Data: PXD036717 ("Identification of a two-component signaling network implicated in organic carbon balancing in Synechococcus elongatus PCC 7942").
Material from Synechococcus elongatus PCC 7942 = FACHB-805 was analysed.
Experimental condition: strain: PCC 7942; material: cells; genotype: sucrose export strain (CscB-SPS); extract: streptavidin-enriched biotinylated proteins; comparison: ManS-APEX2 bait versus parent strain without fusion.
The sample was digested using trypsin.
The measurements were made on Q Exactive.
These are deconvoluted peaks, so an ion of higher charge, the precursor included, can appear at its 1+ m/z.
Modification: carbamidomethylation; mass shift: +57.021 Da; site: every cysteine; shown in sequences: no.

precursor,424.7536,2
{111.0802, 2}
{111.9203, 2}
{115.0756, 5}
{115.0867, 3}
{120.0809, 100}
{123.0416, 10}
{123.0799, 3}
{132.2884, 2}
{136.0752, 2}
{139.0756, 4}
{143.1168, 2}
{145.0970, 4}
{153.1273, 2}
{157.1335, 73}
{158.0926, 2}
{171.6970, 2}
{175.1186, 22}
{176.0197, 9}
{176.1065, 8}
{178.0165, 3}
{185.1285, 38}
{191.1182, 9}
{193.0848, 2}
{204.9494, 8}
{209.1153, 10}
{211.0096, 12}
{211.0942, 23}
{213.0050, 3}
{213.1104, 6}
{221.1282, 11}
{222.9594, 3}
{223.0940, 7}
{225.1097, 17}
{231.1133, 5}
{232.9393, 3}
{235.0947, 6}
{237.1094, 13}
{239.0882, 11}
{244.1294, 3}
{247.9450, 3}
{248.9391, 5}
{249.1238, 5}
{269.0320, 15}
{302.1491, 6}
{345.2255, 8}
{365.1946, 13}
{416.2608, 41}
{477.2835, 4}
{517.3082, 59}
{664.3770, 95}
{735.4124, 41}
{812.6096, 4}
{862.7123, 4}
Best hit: LAFTAAVR
Certainty: secure, 99%
Lower-ranked matches: none close
Modifications: none
Elemental formula: C39H65N11O10
Theoretical neutral mass: 847.4916 Da
Mass error: +1.2 ppm
Share of listed intensity explained: 67%
Cleavages seen: 6 of 7
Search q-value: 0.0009
Source protein: Fructose-1,6-bisphosphate aldolase (cbbA, Q8VW88)
Protein positions: 282-289
Taxon: Synechococcus elongatus
Measured neutral mass: 847.493 Da
Stretches of unproven order: A6-V7
Peak identities:
{111.0802, 2} unassigned
{111.9203, 2} unassigned
{115.0756, 5} unassigned
{115.0867, 3} unassigned
{120.0809, 100} imm(F)
{123.0416, 10} unassigned
{123.0799, 3} unassigned
{132.2884, 2} unassigned
{136.0752, 2} unassigned
{139.0756, 4} unassigned
{143.1168, 2} unassigned
{145.0970, 4} unassigned
{153.1273, 2} unassigned
{157.1335, 73} a2
{158.0926, 2} y1-NH3
{171.6970, 2} unassigned
{175.1186, 22} y1
{176.0197, 9} unassigned
{176.1065, 8} unassigned
{178.0165, 3} unassigned
{185.1285, 38} b2
{191.1182, 9} unassigned
{193.0848, 2} unassigned
{204.9494, 8} unassigned
{209.1153, 10} unassigned
{211.0096, 12} unassigned
{211.0942, 23} unassigned
{213.0050, 3} unassigned
{213.1104, 6} unassigned
{221.1282, 11} internal FT-CO
{222.9594, 3} unassigned
{223.0940, 7} unassigned
{225.1097, 17} unassigned
{231.1133, 5} internal FT-H2O
{232.9393, 3} unassigned
{235.0947, 6} unassigned
{237.1094, 13} unassigned
{239.0882, 11} unassigned
{244.1294, 3} internal TAA
{247.9450, 3} unassigned
{248.9391, 5} unassigned
{249.1238, 5} internal FT
{269.0320, 15} unassigned
{302.1491, 6} unassigned
{345.2255, 8} y3
{365.1946, 13} unassigned
{416.2608, 41} y4
{477.2835, 4} unassigned
{517.3082, 59} y5
{664.3770, 95} y6
{735.4124, 41} y7
{812.6096, 4} unassigned
{862.7123, 4} unassigned